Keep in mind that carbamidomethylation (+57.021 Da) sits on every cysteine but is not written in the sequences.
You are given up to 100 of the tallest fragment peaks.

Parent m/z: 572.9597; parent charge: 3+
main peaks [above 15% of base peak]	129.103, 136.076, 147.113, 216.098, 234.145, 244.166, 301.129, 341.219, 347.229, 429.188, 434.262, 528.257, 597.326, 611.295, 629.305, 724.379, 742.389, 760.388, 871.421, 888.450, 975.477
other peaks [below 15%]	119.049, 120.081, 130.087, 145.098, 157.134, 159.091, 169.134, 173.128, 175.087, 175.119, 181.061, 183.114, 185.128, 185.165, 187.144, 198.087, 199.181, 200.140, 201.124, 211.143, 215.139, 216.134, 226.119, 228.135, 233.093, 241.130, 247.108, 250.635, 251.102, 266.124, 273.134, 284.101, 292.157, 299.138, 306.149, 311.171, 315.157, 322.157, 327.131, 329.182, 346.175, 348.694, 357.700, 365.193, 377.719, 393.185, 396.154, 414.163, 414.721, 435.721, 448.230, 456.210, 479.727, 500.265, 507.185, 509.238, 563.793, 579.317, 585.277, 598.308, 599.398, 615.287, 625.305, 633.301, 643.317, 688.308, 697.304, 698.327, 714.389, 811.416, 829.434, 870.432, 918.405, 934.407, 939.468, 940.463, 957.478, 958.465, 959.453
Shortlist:
- YHQVTLSQYYSLSK - 0.99
Elemental formula: C79H117N19O24
Matched intensity: 74%
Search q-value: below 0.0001
Neutral mass: 1715.857 Da
Order not shown by the fragments: Y1-H2
Assignments:
136.076: immonium Y
760.388: y6
597.326: y5
301.129: b2
611.295: b5-18
434.262: y4
234.145: y2
429.188: b3
629.305: b5
129.103: y1-18
871.421: y7-17
528.257: b4
975.477: y8
724.379: b6-18
216.098: SQ internal
742.389: b6
147.113: y1
347.229: y3
888.450: y7
811.416: b7-18
315.157: b5^2
187.144: TL-28 internal
957.478: b8
200.140: QV-28 internal
435.721: y7-18^2
201.124: VT internal
130.087: y1-17
396.154: YYS-18 internal
414.163: YYS internal
216.134: y2-18
311.171: QVT-18 internal
173.128: VT-28 internal
500.265: a4
266.124: HQ internal
306.149: b5-18^2
579.317: y5-18
940.463: b8-18 M+1
183.114: VT-18 internal
228.135: QV internal
479.727: y8-17^2
939.468: b8-18
215.139: TL internal
251.102: YS internal
365.193: HQV internal
329.182: QVT internal
633.301: b10-18^2
198.087: SQ-18 internal
273.134: a2
714.389: a6
870.432: y7-18
233.093: YS-18 internal

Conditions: The biological material was derived from Burkholderia sp. H5.7(2011). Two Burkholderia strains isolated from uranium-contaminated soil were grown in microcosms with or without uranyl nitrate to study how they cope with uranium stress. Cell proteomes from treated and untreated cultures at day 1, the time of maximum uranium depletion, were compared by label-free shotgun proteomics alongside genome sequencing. Recorded for this sample: strain: SRS-46; genome: SAMN08567954; material: cells; treatment: untreated (no uranium); dose: 0 µM uranium; time: 1 day; medium: 4 M medium with 0.04% yeast extract. The protease used was trypsin. MS instrument: Q Exactive.